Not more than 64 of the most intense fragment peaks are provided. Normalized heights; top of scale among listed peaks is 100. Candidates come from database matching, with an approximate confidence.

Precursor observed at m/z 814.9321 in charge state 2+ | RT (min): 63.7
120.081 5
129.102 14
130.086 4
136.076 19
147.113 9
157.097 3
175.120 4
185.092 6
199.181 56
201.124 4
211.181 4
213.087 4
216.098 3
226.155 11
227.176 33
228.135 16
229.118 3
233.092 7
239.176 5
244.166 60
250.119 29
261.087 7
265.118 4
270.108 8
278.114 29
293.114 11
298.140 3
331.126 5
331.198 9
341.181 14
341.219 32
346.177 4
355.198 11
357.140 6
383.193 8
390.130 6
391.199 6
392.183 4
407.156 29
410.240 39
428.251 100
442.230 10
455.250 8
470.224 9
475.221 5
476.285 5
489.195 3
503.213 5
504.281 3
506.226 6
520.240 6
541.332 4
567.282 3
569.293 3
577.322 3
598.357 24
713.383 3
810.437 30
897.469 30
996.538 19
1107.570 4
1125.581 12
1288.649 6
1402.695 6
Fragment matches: y1 +K (147.11), y2 +P (244.17), y3 +S (331.20), y4 +P (428.25), y5 +I (541.33), y6 +G (598.36), y7 +D (713.38), y8 +P (810.44), y9 +S (897.47), y10 +V (996.54), y11 +E (1125.58), y12 +Y (1288.65), y13 +N (1402.70), b2 +II (227.18), b3 +N (341.22), b4 +Y (504.28), y1-H2O (129.10), y1-NH3 (130.09), y2-H2O (226.16), y4-H2O (410.24), y11-H2O (1107.57), a2 (199.18), a4 (476.29), int SP-CO (157.10), int SP (185.09), int EV-CO (201.12), int PD (213.09), int IN (228.14), int EV (229.12), int NY-CO (250.12), int YE-CO (265.12), int PDG (270.11), int NY (278.11), int YE (293.11), int GIPS (355.20), int SPDG (357.14), int PDGI (383.19), int INY (391.20), int YEV (392.18), int NYE (407.16), int NYEV (506.23), int INYE (520.24), int PDGIPS (567.28), Y immonium (136.08)
Proposed sequence: IINYEVSPDGIPSPK
Confidence: 0.99
Molecular formula: C74H117N17O24
Calculated mass: 1627.8457 Da
Precursor mass error: +2.4 ppm
Matched intensity: 87%
Bonds covered: 13 of 14
Taxon: Treponema denticola
Stretches of unproven order: none

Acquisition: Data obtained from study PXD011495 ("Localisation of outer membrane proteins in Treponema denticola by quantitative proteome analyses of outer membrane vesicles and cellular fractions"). The specimen is from Treponema denticola ATCC 35405. Protein digestion was performed with trypsin. Acquired on Q Exactive with HCD.